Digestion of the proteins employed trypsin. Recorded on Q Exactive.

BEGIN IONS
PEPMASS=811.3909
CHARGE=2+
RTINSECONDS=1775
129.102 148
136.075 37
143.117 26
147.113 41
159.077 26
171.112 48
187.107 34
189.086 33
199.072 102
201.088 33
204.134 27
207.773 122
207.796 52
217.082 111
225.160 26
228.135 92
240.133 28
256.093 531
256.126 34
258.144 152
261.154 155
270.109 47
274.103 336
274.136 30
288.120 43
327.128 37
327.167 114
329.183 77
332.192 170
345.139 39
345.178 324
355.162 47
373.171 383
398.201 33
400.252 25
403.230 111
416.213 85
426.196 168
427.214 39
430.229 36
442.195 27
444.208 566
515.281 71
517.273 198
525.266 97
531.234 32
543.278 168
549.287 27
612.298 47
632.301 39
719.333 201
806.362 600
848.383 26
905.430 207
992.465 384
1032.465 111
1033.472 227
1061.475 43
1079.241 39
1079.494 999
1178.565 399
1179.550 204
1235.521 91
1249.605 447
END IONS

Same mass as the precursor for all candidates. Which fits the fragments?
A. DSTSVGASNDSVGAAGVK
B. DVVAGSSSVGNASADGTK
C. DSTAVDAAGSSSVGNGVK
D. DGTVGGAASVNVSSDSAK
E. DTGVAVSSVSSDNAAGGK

E, that is, DTGVAVSSVSSDNAAGGK. Looking at matched b and y ions, we get 1 for A, 1 for B, 2 for C, 4 for D and 19 for E.

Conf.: 99%
Assignments: y1-18 = 129.102; int VA-28 = 143.117; y1 = 147.113; int TG = 159.077; int VA = 171.112; y2-17 = 187.107; a2 = 189.086; b2-18 = 199.072; y2 = 204.134; b2 = 217.082; int GVA = 228.135; int TGV-18 = 240.133; b3-18 = 256.093; int TGV = 258.144; y3 = 261.154; b3 = 274.103; int TGVA = 329.183; y4 = 332.192; a4 = 345.178; b4-18 = 355.162; b4 = 373.171; y5 = 403.230; a5 = 416.213; b5-18 = 426.196; b5 = 444.208; a6 = 515.281; y6 = 517.273; b6-18 = 525.266; b6 = 543.278; b7-18 = 612.298; y7 = 632.301; y8 = 719.333; y9 = 806.362; y10 = 905.430; y11 = 992.465; y12-18 = 1061.475; y12 = 1079.494; y13 = 1178.565; y14 = 1249.605